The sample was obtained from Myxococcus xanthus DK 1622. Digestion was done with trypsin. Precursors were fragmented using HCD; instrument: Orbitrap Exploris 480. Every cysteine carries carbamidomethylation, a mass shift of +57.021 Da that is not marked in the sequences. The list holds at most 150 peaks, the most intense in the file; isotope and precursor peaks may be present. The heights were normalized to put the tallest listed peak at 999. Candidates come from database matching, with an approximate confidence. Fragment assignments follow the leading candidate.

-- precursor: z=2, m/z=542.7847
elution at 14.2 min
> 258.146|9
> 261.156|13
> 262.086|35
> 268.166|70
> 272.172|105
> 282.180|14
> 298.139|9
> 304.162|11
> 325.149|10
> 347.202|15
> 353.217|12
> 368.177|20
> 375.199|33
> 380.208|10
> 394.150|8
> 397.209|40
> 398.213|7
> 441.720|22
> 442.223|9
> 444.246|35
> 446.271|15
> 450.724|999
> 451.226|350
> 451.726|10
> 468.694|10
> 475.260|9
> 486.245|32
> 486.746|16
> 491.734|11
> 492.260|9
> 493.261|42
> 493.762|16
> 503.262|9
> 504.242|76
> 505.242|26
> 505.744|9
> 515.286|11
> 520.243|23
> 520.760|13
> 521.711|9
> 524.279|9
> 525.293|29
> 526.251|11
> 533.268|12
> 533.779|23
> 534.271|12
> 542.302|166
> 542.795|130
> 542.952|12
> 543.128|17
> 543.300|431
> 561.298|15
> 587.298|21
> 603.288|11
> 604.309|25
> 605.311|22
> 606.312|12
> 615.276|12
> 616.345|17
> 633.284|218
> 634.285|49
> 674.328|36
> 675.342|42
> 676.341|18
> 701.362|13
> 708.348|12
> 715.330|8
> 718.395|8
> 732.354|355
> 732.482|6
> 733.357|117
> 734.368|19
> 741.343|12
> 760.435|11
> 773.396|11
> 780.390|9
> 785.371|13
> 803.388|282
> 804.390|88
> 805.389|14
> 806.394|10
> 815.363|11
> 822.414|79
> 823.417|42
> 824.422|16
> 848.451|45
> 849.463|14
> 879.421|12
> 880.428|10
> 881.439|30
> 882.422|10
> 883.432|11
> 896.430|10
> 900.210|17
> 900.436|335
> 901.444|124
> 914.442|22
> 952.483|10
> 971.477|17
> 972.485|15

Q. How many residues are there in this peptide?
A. The peptide has 10 residues.

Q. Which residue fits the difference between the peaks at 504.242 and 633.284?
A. That is a gap of 129.042, so it matches glutamate (E) (residue mass 129.043).

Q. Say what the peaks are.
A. {"304.162": "y2 +ER", "375.199": "y3 +A", "504.242": "y4 +E", "633.284": "y5 +E", "732.354": "y6 +V", "803.388": "y7 +A", "900.436": "y8 +P", "450.724": "y8²⁺", "971.477": "y9 +A", "486.245": "y9²⁺", "282.180": "b3 +LAP", "353.217": "b4 +A", "615.276": "y5-H2O", "715.330": "y6-NH3", "785.371": "y7-H2O", "882.422": "y8-H2O", "441.720": "y8-H2O²⁺", "533.779": "parent-H2O²⁺", "534.271": "parent-NH3²⁺", "268.166": "PAV internal", "397.209": "PAVE internal", "526.251": "PAVEE internal", "398.213": "PAVE internal 13C", "442.223": "y8-H2O²⁺ 13C", "451.226": "y8²⁺ 13C", "451.726": "y8²⁺ 13C2", "486.746": "y9²⁺ 13C", "505.242": "y4 13C", "634.285": "y5 13C", "733.357": "y6 13C", "804.390": "y7 13C", "805.389": "y7 13C2", "806.394": "y7 13C3", "883.432": "y8-H2O 13C", "901.444": "y8 13C", "972.485": "y9 13C"}

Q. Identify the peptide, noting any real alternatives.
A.
- LAPAVEEAER: 0.99

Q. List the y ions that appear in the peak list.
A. y2, y3, y4, y5, y6, y7, y8 and y9.

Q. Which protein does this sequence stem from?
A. GNAT family N-acetyltransferase (MXAN_0316, Q1DFH7), residues 369 to 378.